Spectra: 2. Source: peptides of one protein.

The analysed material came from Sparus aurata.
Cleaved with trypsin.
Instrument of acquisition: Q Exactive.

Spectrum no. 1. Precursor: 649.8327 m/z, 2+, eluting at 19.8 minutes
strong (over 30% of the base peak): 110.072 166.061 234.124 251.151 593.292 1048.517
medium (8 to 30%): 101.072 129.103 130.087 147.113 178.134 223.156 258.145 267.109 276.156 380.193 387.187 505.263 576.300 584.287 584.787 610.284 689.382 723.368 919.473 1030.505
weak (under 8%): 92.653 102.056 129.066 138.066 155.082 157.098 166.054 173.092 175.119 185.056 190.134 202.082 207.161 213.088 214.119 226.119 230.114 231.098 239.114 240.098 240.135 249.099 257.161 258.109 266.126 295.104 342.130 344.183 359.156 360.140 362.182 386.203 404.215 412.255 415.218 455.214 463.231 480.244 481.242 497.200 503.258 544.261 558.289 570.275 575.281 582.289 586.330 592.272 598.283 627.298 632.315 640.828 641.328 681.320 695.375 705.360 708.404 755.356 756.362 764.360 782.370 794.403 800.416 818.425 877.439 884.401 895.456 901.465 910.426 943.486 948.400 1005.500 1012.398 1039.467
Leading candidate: LHETEIATQEK
Probability correct: 99%
Fragment annotation: 147.113 [y1 +K]; 276.156 [y2 +E]; 404.215 [y3 +Q]; 505.263 [y4 +T]; 576.300 [y5 +A]; 689.382 [y6 +I]; 818.425 [y7 +E]; 919.473 [y8 +T]; 1048.517 [y9 +E]; 593.292 [y10(2+) +H]; 251.151 [b2 +LH]; 380.193 [b3 +E]; 481.242 [b4 +T]; 610.284 [b5 +E]; 723.368 [b6 +I]; 794.403 [b7 +A]; 895.456 [b8 +T]; 129.103 [y1-H2O]; 130.087 [y1-NH3]; 258.145 [y2-H2O]; 386.203 [y3-H2O]; 387.187 [y3-NH3]; 558.289 [y5-H2O]; 800.416 [y7-H2O]; 901.465 [y8-H2O]; 1030.505 [y9-H2O]; 584.287 [y10-H2O(2+)]; 463.231 [b4-H2O]; 592.272 [b5-H2O]; 705.360 [b6-H2O]; 877.439 [b8-H2O]; 1005.500 [b9-H2O]; 503.258 [b9-H2O(2+)]; 223.156 [a2]; 582.289 [a5]; 695.375 [a6]; 640.828 [precursor-H2O(2+)]; 155.082 [int(AT-H2O)]; 173.092 [int(AT)]; 213.088 [int(ET-H2O)]; 230.114 [int(TQ)]; 231.098 [int(ET)]; 239.114 [int(HE-CO)]; 240.098 [int(QE-H2O)]; 249.099 [int(HE-H2O)]; 258.109 [int(QE)]; 267.109 [int(HE)]; 342.130 [int(ETE-H2O)]; 344.183 [int(TEI)]; 359.156 [int(TQE)]; 360.140 [int(ETE)]; 415.218 [int(TEIA)]; 497.200 [int(HETE)]; 101.072 [imm Q]; 102.056 [imm E]; 110.072 [imm H]; 584.787 [y10-H2O(2+) 13C]; 641.328 [precursor-H2O(2+) 13C]

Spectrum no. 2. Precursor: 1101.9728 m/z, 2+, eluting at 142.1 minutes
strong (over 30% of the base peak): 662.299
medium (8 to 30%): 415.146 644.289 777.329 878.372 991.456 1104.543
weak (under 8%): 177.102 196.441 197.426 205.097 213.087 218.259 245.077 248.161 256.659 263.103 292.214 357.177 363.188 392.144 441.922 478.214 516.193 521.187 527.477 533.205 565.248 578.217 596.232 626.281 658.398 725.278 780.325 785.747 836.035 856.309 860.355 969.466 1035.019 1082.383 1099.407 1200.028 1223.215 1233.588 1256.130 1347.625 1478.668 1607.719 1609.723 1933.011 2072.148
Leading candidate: GFFDEEMNEILTDPSDDTK
Probability correct: 99%
Fragment annotation: 248.161 [y2 +TK]; 363.188 [y3 +D]; 478.214 [y4 +D]; 565.248 [y5 +S]; 662.299 [y6 +P]; 777.329 [y7 +D]; 878.372 [y8 +T]; 991.456 [y9 +L]; 1104.543 [y10 +I]; 1233.588 [y11 +E]; 1347.625 [y12 +N]; 1478.668 [y13 +M]; 1607.719 [y14 +E]; 205.097 [b2 +GF]; 596.232 [b5 +FDE]; 725.278 [b6 +E]; 856.309 [b7 +M]; 1099.407 [b9 +NE]; 644.289 [y6-H2O]; 860.355 [y8-H2O]; 578.217 [b5-H2O]; 1082.383 [b9-NH3]; 177.102 [a2]; 213.087 [int(DP)]; 245.077 [int(DE)]; 263.103 [int(FD)]; 357.177 [int(NEI)]; 392.144 [int(FDE)]; 415.146 [int(DPSD)]; 516.193 [int(PSDDT)]; 521.187 [int(FDEE)]

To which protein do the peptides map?
Plectin b (LOC115567390, A0A671WSJ2).